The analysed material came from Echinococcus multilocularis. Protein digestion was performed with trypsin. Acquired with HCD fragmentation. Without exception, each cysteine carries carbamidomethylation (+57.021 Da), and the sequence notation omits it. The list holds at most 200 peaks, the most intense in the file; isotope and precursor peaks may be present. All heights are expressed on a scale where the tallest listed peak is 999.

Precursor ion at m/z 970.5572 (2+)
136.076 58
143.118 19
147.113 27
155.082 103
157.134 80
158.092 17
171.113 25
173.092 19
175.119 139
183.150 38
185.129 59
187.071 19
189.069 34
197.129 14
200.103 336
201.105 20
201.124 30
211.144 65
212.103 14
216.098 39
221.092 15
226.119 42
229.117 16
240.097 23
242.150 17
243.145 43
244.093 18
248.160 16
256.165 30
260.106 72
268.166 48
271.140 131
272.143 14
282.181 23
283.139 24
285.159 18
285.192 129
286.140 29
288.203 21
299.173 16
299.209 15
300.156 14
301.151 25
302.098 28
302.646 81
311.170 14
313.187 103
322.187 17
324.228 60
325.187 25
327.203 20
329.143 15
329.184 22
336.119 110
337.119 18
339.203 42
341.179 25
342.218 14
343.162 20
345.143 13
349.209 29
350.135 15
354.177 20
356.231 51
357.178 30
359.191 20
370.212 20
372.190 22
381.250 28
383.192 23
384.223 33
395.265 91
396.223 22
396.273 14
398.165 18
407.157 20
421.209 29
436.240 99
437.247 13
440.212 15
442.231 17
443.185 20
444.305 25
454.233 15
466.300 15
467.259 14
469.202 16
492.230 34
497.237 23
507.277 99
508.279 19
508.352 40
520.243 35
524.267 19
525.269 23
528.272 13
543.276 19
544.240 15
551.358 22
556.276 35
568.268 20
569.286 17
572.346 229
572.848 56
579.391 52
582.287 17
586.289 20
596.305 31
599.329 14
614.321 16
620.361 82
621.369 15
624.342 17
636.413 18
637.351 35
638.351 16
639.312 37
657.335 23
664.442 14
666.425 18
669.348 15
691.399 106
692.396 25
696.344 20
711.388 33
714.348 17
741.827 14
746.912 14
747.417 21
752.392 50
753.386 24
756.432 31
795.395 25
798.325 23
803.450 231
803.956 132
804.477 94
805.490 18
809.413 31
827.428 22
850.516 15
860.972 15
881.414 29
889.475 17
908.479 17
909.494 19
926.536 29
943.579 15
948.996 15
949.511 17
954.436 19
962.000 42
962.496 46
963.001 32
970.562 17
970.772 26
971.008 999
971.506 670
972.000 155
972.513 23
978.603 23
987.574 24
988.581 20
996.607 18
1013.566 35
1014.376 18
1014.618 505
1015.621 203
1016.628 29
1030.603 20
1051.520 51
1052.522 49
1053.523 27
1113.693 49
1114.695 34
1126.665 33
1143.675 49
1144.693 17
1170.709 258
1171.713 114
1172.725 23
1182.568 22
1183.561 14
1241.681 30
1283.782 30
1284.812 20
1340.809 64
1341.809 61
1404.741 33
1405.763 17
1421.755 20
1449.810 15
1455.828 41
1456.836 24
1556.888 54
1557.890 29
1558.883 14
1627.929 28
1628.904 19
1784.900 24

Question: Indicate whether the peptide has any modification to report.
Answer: No.

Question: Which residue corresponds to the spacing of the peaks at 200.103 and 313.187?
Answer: The residue mass of leucine or isoleucine (L/I) is 113.084, which matches the gap of 113.084.

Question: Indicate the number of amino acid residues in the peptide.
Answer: 21 amino acid residues.

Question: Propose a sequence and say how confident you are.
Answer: GAAIATDGLGVPIIALASTTK [99%]

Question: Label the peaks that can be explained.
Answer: [(147.113, "y1"), (200.103, "b3"), (201.105, "b3 13C"), (248.160, "y2"), (256.165, "int. AAI"), (285.192, "a4"), (286.140, "int. DGL"), (313.187, "b4"), (324.228, "int. PII"), (327.203, "int. AAIA"), (343.162, "int. DGLG"), (345.143, "int. ATDG"), (349.209, "y3"), (356.231, "a5"), (384.223, "b5"), (395.265, "int. PIIA"), (436.240, "y4"), (437.247, "y4 13C"), (467.259, "b6-18"), (507.277, "y5"), (508.279, "y5 13C"), (508.352, "int. PIIAL"), (582.287, "b7-18"), (620.361, "y6"), (621.369, "y6 13C"), (639.312, "b8-18"), (691.399, "y7"), (692.396, "y7 13C"), (752.392, "b9-18"), (804.477, "y8"), (809.413, "b10-18"), (827.428, "b10"), (908.479, "b11-18"), (970.562, "parent^2"), (996.607, "y10-18"), (1014.618, "y10"), (1015.621, "y10 13C"), (1016.628, "y10 13C2"), (1113.693, "y11"), (1114.695, "y11 13C"), (1170.709, "y12"), (1171.713, "y12 13C"), (1172.725, "y12 13C2"), (1283.782, "y13"), (1340.809, "y14"), (1341.809, "y14 13C"), (1455.828, "y15"), (1456.836, "y15 13C"), (1556.888, "y16"), (1557.890, "y16 13C"), (1558.883, "y16 13C2"), (1627.929, "y17")]

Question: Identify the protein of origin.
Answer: Acetyl coenzyme A hydrolase transferase (EmuJ_001087900, A0A068YM40), residues 376 to 396.

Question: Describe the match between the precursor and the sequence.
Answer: Taking 970.5568 as the calculated m/z, the error equals +0.4 ppm.

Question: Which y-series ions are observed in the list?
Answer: y1, y2, y3, y4, y5, y6, y7, y8, y10, y11, y12, y13, y14, y15, y16 and y17.